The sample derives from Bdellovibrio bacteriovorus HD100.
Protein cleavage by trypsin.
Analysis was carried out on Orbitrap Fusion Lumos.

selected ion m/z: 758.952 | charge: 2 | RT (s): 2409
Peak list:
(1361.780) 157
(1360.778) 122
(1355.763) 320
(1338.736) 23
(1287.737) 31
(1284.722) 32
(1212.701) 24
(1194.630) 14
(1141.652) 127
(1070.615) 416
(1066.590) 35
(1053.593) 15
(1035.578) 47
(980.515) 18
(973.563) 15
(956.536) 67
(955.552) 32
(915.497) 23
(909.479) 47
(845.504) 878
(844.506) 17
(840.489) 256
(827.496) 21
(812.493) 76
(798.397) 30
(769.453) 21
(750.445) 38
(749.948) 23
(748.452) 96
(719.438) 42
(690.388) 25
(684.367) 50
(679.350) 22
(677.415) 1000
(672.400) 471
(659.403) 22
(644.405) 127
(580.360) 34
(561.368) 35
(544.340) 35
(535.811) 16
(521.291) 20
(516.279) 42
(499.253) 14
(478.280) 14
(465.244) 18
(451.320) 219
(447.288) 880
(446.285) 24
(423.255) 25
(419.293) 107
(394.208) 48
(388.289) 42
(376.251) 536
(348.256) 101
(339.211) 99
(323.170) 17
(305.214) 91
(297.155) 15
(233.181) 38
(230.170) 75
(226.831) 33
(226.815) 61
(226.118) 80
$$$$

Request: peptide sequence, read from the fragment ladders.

Precursor (2+) at m/z 758.952: neutral mass 1515.889 Da.

y ions: C-terminus first, starting mass water plus a proton (19.018):
y1 451.320: +432.302 = K(+304.21)
y2 580.360: +129.040 = E
y3 677.415: +97.055 = P
y4 748.452: +71.037 = A
y5 845.504: +97.052 = P
y6 973.563: +128.059 = Q
y7 1070.615: +97.052 = P
y8 1141.652: +71.037 = A
Last y -> MH+ (whole peptide): 375.24 = A with the terminal +304.21

b ladder, starting at 1.007 for a proton, read from the N-terminus:
b1 376.251: +375.244 = A with the terminal +304.21
b2 447.288: +71.037 = A
b3 544.340: +97.052 = P
b4 672.400: +128.060 = Q
b5 769.453: +97.053 = P
b6 840.489: +71.036 = A
b8 1066.590: +226.101 = a gap, perhaps E + P
Going from the last b ion to the whole peptide (MH+ minus water): 432.30 = K(+304.21)

With a calculated mass of 1515.891 Da, [TMTpro]-AAPQPAPEK[TMTpro] is the matched peptide.

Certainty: very strong
Labelled peaks: 677.42 is y3, 447.29 is b2, 845.50 is y5, 376.25 is b1, 672.40 is b4, 1070.62 is y7, 840.49 is b6, 451.32 is y1, 644.41 is a4, 1141.65 is y8, 419.29 is a2, 348.26 is a1, 748.45 is y4, 305.21 is intact tag, 226.12 is internal-PQ, 812.49 is a6, 956.54 is y6-NH3, 394.21 is internal-APQP, 750.45 is precursor-NH3++, 1066.59 is b8, 544.34 is b3, 580.36 is y2, 955.55 is y6-H2O, 423.26 is y5++, 749.95 is precursor-H2O++, 659.40 is y3-H2O, 827.50 is y5-H2O, 769.45 is b5, 323.17 is internal-PQP, 535.81 is y7++, 1053.59 is y7-NH3, 973.56 is y6, 297.16 is internal-APQ, 478.28 is y6-H2O++